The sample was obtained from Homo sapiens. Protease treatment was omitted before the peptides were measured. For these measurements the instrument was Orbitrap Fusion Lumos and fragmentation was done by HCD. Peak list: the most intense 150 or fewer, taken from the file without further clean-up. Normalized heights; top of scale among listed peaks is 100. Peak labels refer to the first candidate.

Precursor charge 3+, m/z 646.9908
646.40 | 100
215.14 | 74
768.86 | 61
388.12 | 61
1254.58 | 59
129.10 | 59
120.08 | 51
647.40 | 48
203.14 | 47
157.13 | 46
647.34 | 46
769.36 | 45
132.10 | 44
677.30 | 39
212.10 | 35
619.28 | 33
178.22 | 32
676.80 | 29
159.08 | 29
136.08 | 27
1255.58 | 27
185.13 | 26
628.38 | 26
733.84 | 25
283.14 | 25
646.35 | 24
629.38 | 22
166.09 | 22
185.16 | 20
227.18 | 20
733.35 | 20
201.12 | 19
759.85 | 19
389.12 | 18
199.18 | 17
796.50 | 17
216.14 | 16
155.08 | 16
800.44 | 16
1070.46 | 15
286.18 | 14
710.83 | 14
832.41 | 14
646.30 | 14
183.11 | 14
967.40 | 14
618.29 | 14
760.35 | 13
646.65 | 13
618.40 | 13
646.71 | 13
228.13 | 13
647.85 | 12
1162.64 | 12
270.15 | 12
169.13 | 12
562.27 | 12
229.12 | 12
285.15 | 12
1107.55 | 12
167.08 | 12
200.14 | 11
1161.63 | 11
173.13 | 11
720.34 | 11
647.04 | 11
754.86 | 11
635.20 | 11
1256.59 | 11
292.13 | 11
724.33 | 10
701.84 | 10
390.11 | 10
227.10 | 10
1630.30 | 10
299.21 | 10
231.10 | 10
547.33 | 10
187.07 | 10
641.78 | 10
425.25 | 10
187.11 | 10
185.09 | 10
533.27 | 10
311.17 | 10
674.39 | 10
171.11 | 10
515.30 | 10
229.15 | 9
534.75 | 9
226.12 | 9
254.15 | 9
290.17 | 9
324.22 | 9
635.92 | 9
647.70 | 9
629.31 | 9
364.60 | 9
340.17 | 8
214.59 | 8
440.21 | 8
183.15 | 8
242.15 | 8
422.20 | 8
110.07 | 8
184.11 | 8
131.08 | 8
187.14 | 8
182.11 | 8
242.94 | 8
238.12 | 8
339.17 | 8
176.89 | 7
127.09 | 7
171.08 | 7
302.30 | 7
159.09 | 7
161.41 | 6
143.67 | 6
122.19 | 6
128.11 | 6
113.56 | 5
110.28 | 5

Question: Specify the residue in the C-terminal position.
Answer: L/I, that is, leucine or isoleucine.

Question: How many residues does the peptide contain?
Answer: Residues: 19.

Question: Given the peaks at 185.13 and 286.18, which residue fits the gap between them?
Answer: A gap of 101.05 fits threonine (T), residue mass 101.05.

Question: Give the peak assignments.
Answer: 110.07 = imm(H); 132.10 = y1; 157.13 = a2; 185.13 = b2; 203.14 = y2; 242.15 = internal AVA; 283.14 = internal PNA; 285.15 = internal NAV; 286.18 = b3; 290.17 = y3; 619.28 = b12-17^2; 676.80 = y13-17^2; 677.30 = y13-17^2 M+1; 724.33 = b14-18^2; 733.35 = b14^2; 759.85 = b15-18^2; 768.86 = b15^2; 769.36 = b15^2 M+1; 832.41 = y8; 1107.55 = b11; 1254.58 = b12; 1255.58 = b12 M+1; 1256.59 = b12 M+2

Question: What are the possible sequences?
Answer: ALTNAVAHVDDM[Oxidation]PNALSAL [firm, 99%]